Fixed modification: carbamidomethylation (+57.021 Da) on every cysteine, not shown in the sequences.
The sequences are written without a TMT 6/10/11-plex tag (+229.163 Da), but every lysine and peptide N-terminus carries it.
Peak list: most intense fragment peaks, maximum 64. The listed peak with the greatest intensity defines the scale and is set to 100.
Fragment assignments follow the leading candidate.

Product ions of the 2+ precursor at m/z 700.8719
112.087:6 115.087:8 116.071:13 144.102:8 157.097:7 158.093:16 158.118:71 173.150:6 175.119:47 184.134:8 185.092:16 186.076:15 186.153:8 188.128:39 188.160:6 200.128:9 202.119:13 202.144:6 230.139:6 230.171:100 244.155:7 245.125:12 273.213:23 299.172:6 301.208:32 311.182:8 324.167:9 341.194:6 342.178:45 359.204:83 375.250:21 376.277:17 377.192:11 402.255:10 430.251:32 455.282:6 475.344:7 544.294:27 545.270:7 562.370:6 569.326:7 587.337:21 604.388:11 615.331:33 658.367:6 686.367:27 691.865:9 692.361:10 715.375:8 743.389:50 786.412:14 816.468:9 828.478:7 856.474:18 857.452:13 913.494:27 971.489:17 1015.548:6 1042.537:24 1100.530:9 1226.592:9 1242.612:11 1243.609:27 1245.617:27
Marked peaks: 175.12 y1 +R, 359.20 y3 +PS, 545.27 y5 +GE, 715.38 y7 +GI, 786.41 y8 +A, 857.45 y9 +A, 971.49 y10 +N, 1100.53 y11 +E, 301.21 b1 +A, 430.25 b2 +E, 544.29 b3 +N, 615.33 b4 +A, 686.37 b5 +A, 743.39 b6 +G, 856.47 b7 +I, 913.49 b8 +G, 1042.54 b9 +E, 158.09 y1-NH3, 245.13 y2-NH3, 341.19 y3-H2O, 342.18 y3-NH3, 273.21 a1, 402.26 a2, 587.34 a4, 828.48 a7, 691.87 parent-H2O^2+, 692.36 parent-NH3^2+, 157.10 int. PS-CO, 185.09 int. PS, 299.17 int. AGIG, 112.09 imm R-NH3, 230.17 cleaved tag
Sequence: AENAAGIGEPSR (confidence 99%)
PTMs: only the fixed ones | Elemental formula: C55[13C]4H98N17[15N]O21 | Calculated monoisotopic mass: 1399.7258 Da | Precursor error: +2.4 ppm | Protein: Titin (Ttn, A2ASS6) | Protein positions: 16445-16456 | Protein's organism: Mus musculus | Order taken from the database: P10-S11

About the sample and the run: Organism(s): Mus musculus. Muscle cryosections lysed in SDS, filter-aided digestion with trypsin, TMT10plex labelling, IPG-IEF pH 3.7-4.9 peptide fractionation; nanoLC C18 with DMSO/formic acid gradient, Q Exactive data-dependent top-5 HCD. Sample details: strain: C57BL/6 background; material: tibialis anterior muscle; health: mixed: healthy and Duchenne muscular dystrophy models; time: 16 weeks of age; multiplexed genotypes: wild type, mdx, mdx52 (3 mice each); fraction: IEF fraction 39. Enzymatic digestion was performed using trypsin. Fragmentation was carried out by HCD, with Q Exactive as the instrument.